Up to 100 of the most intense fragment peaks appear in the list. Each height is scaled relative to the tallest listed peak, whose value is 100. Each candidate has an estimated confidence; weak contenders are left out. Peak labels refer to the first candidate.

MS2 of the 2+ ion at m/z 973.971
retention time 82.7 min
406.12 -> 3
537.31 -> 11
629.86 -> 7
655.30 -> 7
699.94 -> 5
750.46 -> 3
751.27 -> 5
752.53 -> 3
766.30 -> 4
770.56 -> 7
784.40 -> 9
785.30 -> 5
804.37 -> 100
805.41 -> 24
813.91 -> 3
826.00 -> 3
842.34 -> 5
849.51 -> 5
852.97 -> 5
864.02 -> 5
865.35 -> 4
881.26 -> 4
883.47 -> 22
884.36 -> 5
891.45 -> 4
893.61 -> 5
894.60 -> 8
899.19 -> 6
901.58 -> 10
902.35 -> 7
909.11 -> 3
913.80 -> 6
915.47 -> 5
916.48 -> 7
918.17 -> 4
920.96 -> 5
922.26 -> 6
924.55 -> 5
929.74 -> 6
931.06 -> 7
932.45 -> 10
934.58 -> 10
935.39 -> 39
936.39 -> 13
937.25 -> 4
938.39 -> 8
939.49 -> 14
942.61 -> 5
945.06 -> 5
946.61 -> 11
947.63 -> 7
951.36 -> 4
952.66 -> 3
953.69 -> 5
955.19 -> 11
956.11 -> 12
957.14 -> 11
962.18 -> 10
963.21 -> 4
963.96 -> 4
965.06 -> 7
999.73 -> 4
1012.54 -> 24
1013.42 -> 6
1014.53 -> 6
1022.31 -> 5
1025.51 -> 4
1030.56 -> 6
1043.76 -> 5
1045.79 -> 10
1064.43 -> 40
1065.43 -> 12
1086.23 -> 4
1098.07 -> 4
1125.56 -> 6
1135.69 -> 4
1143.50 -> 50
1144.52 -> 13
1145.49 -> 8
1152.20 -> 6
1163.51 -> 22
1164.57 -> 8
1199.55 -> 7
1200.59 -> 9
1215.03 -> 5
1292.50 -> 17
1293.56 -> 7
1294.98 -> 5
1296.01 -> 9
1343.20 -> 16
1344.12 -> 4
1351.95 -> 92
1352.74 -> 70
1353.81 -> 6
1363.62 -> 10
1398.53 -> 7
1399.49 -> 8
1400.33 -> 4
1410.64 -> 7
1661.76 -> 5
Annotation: y(3) 406.12 | y(4) 537.31 | y(7) 804.37 | y(8) 935.39 | y(9) 1064.43 | y(10) 1163.51 | y(11) 1292.50 | y(12) 1363.62 | y(15)++ 852.97 | b(6) 655.30 | b(7) 784.40 | b(8) 883.47 | b(9) 1012.54 | b(10) 1143.50 | b(13) 1410.64 | b(7)-H2O 766.30 | b(8)-H2O 865.35 | b(10)-H2O 1125.56 | b(7) 13C 785.30 | y(7) 13C 805.41 | b(8) 13C 884.36 | y(8) 13C 936.39 | b(9) 13C 1013.42 | y(9) 13C 1065.43 | b(10) 13C 1144.52 | y(10) 13C 1164.57 | y(11) 13C 1293.56
Top candidate: LELDLAEVEMPGLMAC[Carbamidomethyl]R, confident
PTMs: carbamidomethylation on C16; Formula: C82H139N21O27S3; Calculated monoisotopic mass: 1945.9311 Da; Share of listed intensity explained: 44%; Bonds covered: 9 of 16; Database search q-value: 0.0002; Neutral mass: 1945.927 Da; Residues whose order the peaks leave open: L1-E2, L3-L5, P11-L13, A15-R17

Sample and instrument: Digest: trypsin. Precursors were fragmented using CID. Low-resolution MS/MS; allow 0.5 m/z on fragment masses.